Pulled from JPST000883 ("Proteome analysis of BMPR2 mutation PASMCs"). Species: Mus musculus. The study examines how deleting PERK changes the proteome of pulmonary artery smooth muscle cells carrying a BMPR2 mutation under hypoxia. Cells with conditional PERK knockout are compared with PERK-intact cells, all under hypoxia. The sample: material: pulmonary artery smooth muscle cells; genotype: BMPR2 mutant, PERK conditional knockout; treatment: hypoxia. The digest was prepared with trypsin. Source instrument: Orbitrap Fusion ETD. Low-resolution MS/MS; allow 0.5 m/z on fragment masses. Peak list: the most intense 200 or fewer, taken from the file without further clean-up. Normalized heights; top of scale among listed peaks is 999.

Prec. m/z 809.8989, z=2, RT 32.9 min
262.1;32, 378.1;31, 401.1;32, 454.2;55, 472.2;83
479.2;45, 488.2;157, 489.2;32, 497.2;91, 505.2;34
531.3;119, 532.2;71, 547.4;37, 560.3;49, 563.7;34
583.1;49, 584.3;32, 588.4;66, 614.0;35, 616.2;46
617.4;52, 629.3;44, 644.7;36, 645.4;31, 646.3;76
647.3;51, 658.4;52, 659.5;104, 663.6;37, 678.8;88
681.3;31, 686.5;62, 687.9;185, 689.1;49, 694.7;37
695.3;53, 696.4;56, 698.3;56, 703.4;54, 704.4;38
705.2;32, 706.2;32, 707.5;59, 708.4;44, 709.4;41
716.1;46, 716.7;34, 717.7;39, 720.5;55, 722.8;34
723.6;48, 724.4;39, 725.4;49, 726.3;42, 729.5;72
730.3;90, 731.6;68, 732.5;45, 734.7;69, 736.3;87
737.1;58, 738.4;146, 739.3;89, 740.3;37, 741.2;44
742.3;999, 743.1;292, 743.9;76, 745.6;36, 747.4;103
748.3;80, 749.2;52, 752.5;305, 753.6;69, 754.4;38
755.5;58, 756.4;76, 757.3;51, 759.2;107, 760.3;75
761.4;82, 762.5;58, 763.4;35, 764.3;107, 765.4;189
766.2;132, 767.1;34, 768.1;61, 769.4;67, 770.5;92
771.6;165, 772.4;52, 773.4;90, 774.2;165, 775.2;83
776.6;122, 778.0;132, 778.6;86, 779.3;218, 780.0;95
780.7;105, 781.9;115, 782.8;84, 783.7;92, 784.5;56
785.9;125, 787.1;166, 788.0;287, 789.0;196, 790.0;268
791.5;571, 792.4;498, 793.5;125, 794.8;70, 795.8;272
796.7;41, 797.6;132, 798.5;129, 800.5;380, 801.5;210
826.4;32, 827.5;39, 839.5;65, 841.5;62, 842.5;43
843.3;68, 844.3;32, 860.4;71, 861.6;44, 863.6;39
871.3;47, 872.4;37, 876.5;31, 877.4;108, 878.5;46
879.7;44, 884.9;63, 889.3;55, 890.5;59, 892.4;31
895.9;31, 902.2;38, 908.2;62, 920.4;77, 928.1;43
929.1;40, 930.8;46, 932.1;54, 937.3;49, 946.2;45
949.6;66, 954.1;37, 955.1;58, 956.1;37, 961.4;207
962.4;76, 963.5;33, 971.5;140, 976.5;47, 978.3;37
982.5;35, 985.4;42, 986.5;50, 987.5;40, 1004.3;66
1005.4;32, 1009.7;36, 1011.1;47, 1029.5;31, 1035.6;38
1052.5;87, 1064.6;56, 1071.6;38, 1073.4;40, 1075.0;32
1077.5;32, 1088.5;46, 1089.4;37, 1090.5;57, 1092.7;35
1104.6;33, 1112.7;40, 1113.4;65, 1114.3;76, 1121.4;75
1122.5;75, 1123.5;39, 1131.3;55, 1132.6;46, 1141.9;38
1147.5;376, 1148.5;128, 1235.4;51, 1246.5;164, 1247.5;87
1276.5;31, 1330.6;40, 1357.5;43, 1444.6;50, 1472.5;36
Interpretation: DEKVGETTIDLENR - high, 99%
Modified residues: none; Chemical formula: C66H111N19O28; Precursor error: -0.8 ppm; Source protein: Myoferlin (Myof, Q69ZN7); Residues: 1618-1631; Organism: Mus musculus; Residues the ladder does not order: T7-I9, L11-E12
Labelled peaks: 454.2 [b4-H2O] | 472.2 [b4] | 531.3 [y4] | 646.3 [y5] | 658.4 [b6] | 687.9 [y12^2] | 742.3 [b7-NH3 or y6-NH3] | 752.5 [y13^2] | 759.2 [y6 or b7] | 800.5 [precursor-H2O^2] | 961.4 [y8] | 962.4 [y8 M+1] | 1088.5 [b10] | 1089.4 [b10 M+1] | 1090.5 [y9] | 1147.5 [y10] | 1148.5 [y10 M+1] | 1246.5 [y11] | 1247.5 [y11 M+1] | 1330.6 [b12] | 1444.6 [b13]